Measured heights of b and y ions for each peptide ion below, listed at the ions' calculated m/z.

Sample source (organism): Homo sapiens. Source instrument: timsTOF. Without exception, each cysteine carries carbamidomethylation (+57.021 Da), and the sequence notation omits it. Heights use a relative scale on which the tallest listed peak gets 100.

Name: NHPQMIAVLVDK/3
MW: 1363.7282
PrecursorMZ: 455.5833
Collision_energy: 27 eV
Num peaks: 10
262.1397 73 y2
349.1619 60 b3
361.2082 46 y3
474.2922 71 y4
477.2205 76 b4
573.3607 100 y5
608.2609 99 b5
644.3978 41 y6
757.4818 56 y7
792.3821 40 b7

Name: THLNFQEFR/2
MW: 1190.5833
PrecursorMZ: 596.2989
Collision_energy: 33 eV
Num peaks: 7
352.1979 24 b3
466.2408 35 b4
579.2885 37 y4
726.3569 48 y5
741.3679 16 b6
840.3999 100 y6
953.4839 37 y7

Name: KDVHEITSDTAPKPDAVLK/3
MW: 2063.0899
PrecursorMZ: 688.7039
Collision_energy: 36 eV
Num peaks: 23
244.1292 34 b2
343.1976 73 b3
430.3024 56 y4
434.2686 100 y8²⁺
480.2565 18 b4
520.3110 77 y10²⁺
563.7724 73 b10²⁺
609.2991 71 b5
621.3405 55 y12²⁺
642.3821 23 y6
671.8643 46 y13²⁺
792.9276 82 y15²⁺
817.9047 83 b15²⁺
823.4308 64 b7
853.4232 69 b16²⁺
861.4570 50 y16²⁺
867.5298 60 y8
902.9574 81 b17²⁺
910.9913 44 y17²⁺
959.4995 50 b18²⁺
1025.4899 39 b9
1126.5375 18 b10
1197.5746 22 b11

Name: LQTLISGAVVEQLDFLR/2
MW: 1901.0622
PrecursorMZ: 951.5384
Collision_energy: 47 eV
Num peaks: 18
242.1499 78 b2
343.1976 80 b3
435.2714 62 y3
456.2816 93 b4
550.2984 68 y4
569.3657 100 b5
656.3978 75 b6
663.3824 82 y5
784.4564 10 b8
791.4410 59 y6
920.4836 46 y7
1019.5520 72 y8
1111.6357 69 b11
1118.6205 74 y9
1246.6790 48 y11
1333.7111 61 y12
1446.7952 54 y13
1660.9269 40 y15

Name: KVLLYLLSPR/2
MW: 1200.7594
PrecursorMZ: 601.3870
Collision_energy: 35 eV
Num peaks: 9
341.2547 75 b3
359.2037 39 y3
454.3388 30 b4
472.2878 28 y4
585.3719 100 y5
748.4352 74 y6
861.5193 82 y7
974.6033 89 y8
1073.6718 17 y9

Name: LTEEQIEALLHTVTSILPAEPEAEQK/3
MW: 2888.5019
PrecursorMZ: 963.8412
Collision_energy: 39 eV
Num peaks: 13
499.7431 25 y9²⁺
556.2852 51 y10²⁺
601.2828 27 b5
701.3464 28 y6
739.3985 58 b13²⁺
789.9223 44 b14²⁺
830.3890 7 y7
833.4384 34 b15²⁺
889.9803 41 b16²⁺
998.4789 100 y9
1111.5630 37 y10
1140.6146 14 b10
1311.6791 23 y12

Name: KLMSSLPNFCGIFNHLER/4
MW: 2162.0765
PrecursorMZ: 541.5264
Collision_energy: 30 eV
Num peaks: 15
408.2116 75 y6²⁺
417.2456 44 y3
493.2643 100 y8²⁺
554.3045 72 y4
573.2797 85 y9²⁺
660.3749 54 b6
668.3475 83 y5
703.8353 67 y11²⁺
752.3617 60 y12²⁺
815.4158 49 y6
871.4706 41 b8
928.4999 44 y7
985.5214 40 y8
1145.5520 60 y9
1292.6205 26 y10

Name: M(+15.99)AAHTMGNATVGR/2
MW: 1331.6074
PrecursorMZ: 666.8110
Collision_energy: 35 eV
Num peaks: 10
432.2565 90 y4
503.2936 56 y5
528.2235 100 b5
674.3580 25 y7
716.2855 11 b7
805.3985 42 y8
830.3284 87 b8
901.3655 87 b9
906.4462 56 y9
1043.5051 33 y10

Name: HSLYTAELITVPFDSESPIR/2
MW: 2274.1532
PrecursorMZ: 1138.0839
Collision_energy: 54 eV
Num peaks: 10
602.2933 66 b5
673.3304 45 b6
688.3624 68 y6
802.3730 100 b7
915.4570 20 b8
1028.5411 32 b9
1047.5105 40 y9
1129.5887 60 b10
1146.5790 31 y10
1360.7107 28 y12

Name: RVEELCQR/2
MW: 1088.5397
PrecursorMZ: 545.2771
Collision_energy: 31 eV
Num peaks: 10
385.2194 33 b3
463.2082 39 y3
514.2620 56 b4
576.2922 34 y4
627.3461 84 b5
705.3348 84 y5
787.3767 100 b6
834.3774 34 y6
915.4353 48 b7
933.4459 27 y7

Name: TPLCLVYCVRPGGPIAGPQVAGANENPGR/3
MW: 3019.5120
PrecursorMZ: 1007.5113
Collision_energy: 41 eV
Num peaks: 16
472.2224 49 b4
669.3315 100 y14²⁺
684.3749 50 b6
814.3802 16 y8
842.4391 44 b15²⁺
847.4382 19 b7
877.9576 73 b16²⁺
885.4173 55 y9
957.9983 65 y20²⁺
1007.4689 26 b8
1007.5325 43 y21²⁺
1087.5479 40 y22²⁺
1168.1061 61 b23²⁺
1169.0795 38 y23²⁺
1218.6136 42 y24²⁺
1275.1558 61 y25²⁺